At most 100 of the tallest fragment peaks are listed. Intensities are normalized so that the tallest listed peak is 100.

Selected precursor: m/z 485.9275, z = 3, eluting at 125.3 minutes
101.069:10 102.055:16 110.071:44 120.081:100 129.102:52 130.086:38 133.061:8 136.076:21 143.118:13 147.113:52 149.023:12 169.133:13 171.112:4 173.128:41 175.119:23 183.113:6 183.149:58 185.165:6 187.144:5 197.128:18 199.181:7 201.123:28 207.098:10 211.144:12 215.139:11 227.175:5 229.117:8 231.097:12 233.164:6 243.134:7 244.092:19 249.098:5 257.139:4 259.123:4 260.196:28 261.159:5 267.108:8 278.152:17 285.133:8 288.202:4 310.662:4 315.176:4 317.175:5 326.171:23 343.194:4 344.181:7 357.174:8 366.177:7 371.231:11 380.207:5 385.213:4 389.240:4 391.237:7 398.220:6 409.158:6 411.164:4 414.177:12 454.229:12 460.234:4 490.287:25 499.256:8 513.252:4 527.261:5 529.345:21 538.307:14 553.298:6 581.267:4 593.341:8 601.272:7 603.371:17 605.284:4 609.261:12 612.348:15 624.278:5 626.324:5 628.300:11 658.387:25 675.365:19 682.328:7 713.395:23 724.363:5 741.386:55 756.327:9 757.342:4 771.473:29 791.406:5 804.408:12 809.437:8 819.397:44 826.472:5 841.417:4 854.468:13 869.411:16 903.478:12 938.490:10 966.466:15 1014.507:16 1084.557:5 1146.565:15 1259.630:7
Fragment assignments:
101.069	immonium Q
102.055	immonium E
110.071	immonium H
120.081	immonium F
129.102	y1-H2O
130.086	y1-NH3
147.113	y1
169.133	a2
197.128	b2
278.152	y2
326.171	int(PID)
357.174	int(IDQ)
366.177	int(VEH)
391.237	y3
398.220	int(HFL)
414.177	int(EHF)
454.229	int(PIDQ)
527.261	int(EHFL)
538.307	y4
553.298	b5
675.365	y5
804.408	y6
903.478	y7
1014.507	y8-NH3
1146.565	y9
Top hit: VPIDQVEHFLMK
ID confidence: 99%
Formula: C67H106N16O18S; Theoretical neutral mass: 1454.7592 Da; Precursor mass error: +1.0 ppm; Share of listed intensity explained: 38%; Bonds covered: 9 of 11; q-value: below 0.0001; Measured neutral mass: 1454.761 Da; Order taken from the database: V1-P2, D4-Q5
Probable second peptide in the scan: IDRLNELITELK (3+, m/z 486.28): b2 229.117, y2 260.196, y3 389.240, y4 490.287, y5 603.371, b5 612.348, b6 741.386, b7 854.468

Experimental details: Biological source: Schistosoma mansoni. The study maps the proteins of the esophagus and gut of adult Schistosoma mansoni to find vaccine candidates targeted by protective immunity. Dissected esophageal fragments and male heads were compared by shotgun proteomics with the posterior third of the male body, used as a reference proteome for relative quantification. The sample: material: male posterior third (back end); time: adult, 45 days after mouse infection; sex: male. The digestion used trypsin.